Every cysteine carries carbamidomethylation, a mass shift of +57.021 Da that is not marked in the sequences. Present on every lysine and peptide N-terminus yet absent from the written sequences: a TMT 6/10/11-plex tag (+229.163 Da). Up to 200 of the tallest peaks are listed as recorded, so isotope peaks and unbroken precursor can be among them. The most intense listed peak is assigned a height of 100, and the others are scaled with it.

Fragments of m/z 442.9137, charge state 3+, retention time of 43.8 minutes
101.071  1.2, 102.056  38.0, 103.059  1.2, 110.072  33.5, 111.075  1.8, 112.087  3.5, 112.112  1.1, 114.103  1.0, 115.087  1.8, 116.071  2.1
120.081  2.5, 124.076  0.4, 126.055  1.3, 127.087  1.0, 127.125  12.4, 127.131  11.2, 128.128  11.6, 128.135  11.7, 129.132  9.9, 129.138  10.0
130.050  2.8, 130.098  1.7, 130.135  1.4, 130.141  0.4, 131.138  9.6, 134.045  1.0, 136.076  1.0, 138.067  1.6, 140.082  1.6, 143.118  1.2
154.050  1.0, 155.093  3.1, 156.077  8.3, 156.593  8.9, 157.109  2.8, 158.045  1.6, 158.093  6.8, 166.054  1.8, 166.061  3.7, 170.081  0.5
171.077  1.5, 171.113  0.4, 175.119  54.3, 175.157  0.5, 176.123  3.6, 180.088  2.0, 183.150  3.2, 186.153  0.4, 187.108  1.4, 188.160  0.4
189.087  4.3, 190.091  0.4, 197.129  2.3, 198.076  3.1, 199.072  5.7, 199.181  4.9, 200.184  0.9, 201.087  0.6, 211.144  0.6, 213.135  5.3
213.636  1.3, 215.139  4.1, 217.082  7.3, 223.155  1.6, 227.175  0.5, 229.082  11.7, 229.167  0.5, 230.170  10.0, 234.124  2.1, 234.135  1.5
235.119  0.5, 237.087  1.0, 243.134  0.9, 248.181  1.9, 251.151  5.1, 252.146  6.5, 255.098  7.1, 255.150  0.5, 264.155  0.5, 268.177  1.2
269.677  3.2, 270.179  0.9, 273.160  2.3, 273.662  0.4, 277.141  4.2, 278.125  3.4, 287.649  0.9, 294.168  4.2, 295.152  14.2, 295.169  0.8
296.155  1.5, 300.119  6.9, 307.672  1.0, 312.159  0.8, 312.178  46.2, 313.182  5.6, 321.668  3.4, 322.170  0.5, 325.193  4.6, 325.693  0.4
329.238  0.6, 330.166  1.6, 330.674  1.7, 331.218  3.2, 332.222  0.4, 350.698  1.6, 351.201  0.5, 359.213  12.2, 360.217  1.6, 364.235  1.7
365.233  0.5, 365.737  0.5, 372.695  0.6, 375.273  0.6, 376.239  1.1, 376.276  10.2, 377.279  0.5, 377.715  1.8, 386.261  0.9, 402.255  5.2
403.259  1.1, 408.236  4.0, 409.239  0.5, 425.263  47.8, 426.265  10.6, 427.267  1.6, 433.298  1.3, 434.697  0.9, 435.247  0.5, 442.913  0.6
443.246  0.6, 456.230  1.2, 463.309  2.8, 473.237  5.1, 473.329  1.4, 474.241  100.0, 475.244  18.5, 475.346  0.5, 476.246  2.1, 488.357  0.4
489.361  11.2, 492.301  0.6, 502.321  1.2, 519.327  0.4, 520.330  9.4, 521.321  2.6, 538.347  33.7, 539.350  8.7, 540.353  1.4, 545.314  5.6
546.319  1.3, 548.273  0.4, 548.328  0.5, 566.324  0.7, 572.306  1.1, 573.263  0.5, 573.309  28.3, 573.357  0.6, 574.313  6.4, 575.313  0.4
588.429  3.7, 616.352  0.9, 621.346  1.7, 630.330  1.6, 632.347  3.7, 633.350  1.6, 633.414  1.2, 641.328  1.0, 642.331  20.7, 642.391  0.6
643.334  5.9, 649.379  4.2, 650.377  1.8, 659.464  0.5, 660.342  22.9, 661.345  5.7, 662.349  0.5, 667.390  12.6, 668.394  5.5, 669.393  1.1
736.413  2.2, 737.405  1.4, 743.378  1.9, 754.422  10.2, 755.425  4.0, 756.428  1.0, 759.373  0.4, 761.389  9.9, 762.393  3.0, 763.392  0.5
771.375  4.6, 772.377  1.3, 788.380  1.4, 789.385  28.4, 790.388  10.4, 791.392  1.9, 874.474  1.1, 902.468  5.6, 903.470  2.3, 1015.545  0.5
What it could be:
#1 EDVSELIHR, 0.99
Modified residues: only the fixed ones | Precursor error: +3.8 ppm | Share of listed intensity explained: 82% | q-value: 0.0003 | Protein: Proteasome subunit beta (PSMB8, I3KVV6) | Protein's organism: Oreochromis niloticus | Observed mass: 1325.719 Da | Stretches of unproven order: none
Interpreted peaks:
  102.06 imm E
  103.06 imm E M+1
  110.07 imm H
  111.08 imm H M+1
  112.09 imm R-NH3
  127.13 tag reporter
  127.13 tag reporter
  128.13 tag reporter
  128.14 tag reporter
  129.13 tag reporter
  129.14 tag reporter
  130.14 tag reporter
  130.14 tag reporter
  131.14 tag reporter
  156.59 y2++
  157.11 y1-H2O
  158.09 y1-NH3
  175.12 y1
  176.12 y1 M+1
  187.11 int. VS
  189.09 int. SE-CO
  190.09 int. SE-CO M+1
  199.07 int. SE-H2O
  199.18 int. LI-CO
  200.18 int. LI-CO M+1
  213.14 y3++
  213.64 y3++ M+1
  215.14 int. EL-CO
  217.08 int. SE
  223.16 int. IH-CO
  227.18 int. LI
  230.17 whole tag
  243.13 int. EL
  251.15 int. IH
  252.15 y6+++
  269.68 y4++
  270.18 y4++ M+1
  294.17 y2-H2O
  295.15 y2-NH3
  295.17 y2-H2O M+1
  296.16 y2-NH3 M+1
  312.16 int. SEL-H2O
  312.18 y2
  313.18 y2 M+1
  325.19 y5-H2O++
  325.69 y5-H2O++ M+1
  330.17 int. SEL
  331.22 a1
  332.22 a1 M+1
  359.21 b1
  360.22 b1 M+1
  364.24 int. LIH
  377.72 y6++
  408.24 y3-NH3
  409.24 y3-NH3 M+1
  425.26 y3
  426.27 y3 M+1
  427.27 y3 M+2
  442.91 parent+++
  443.25 parent+++ M+1
  456.23 b2-H2O
  474.24 b2
  475.24 b2 M+1
  476.25 b2 M+2
  521.32 y4-NH3
  538.35 y4
  539.35 y4 M+1
  540.35 y4 M+2
  545.31 a3
  546.32 a3 M+1
  573.31 b3
  574.31 b3 M+1
  575.31 b3 M+2
  632.35 a4
  633.35 a4 M+1
  642.33 b4-H2O
  643.33 b4-H2O M+1
  649.38 y5-H2O
  650.38 y5-H2O M+1
  660.34 b4
  661.35 b4 M+1
  662.35 b4 M+2
  667.39 y5
  668.39 y5 M+1
  669.39 y5 M+2
  736.41 y6-H2O
  754.42 y6
  755.43 y6 M+1
  756.43 y6 M+2
  761.39 a5
  762.39 a5 M+1
  763.39 a5 M+2
  771.38 b5-H2O
  772.38 b5-H2O M+1
  789.39 b5
  790.39 b5 M+1
  791.39 b5 M+2
  874.47 a6
  902.47 b6
  903.47 b6 M+1
  1015.55 b7

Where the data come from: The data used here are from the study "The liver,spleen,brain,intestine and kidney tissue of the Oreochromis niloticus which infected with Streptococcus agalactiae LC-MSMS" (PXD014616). Source species: Oreochromis niloticus niloticus. Experimental condition: fraction: 5. The peptides result from digestion with trypsin. Precursors were fragmented using HCD; instrument: Q Exactive.